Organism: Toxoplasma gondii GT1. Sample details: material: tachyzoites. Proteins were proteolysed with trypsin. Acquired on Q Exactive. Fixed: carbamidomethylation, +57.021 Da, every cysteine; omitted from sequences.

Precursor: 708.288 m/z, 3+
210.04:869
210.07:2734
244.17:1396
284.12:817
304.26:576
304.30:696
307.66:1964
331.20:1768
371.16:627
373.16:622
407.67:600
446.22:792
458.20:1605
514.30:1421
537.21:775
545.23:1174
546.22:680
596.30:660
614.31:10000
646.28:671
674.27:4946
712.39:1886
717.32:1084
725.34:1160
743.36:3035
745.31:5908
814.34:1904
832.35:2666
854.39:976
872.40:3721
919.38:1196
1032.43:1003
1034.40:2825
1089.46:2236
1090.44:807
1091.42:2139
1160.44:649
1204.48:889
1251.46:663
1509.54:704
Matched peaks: 244.17 -> y2 | 284.12 -> int(PAD) | 307.66 -> y6++ | 331.20 -> y3 | 371.16 -> int(PADS) | 373.16 -> b7++ | 407.67 -> b8-H2O++ | 446.22 -> y4 | 458.20 -> b4 | 537.21 -> b11-H2O++ | 545.23 -> b5 | 546.22 -> b11++ | 596.30 -> y6-H2O | 614.31 -> y6 | 646.28 -> a6 | 674.27 -> b6 | 717.32 -> a7 | 725.34 -> y7-H2O | 743.36 -> y7 | 745.31 -> b7 | 814.34 -> b8-H2O | 832.35 -> b8 | 854.39 -> y8-H2O | 872.40 -> y8 | 919.38 -> b9 | 1032.43 -> y9 | 1034.40 -> b10 | 1089.46 -> y10 | 1091.42 -> b11 | 1204.48 -> y11 | 1251.46 -> b12 | 1509.54 -> b14
Best candidate: RGEDSEASSDGCEEPADSPK - 99%
Elemental formula: C81H127N25O40S; Calculated monoisotopic mass: 2121.8393 Da; Backbone bonds with an ion: 14 of 19; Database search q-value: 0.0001; Protein match: ethanolamine kinase (TGGT1_306540, A0A125YUJ4); Location: 335-354; Neutral mass: 2121.842 Da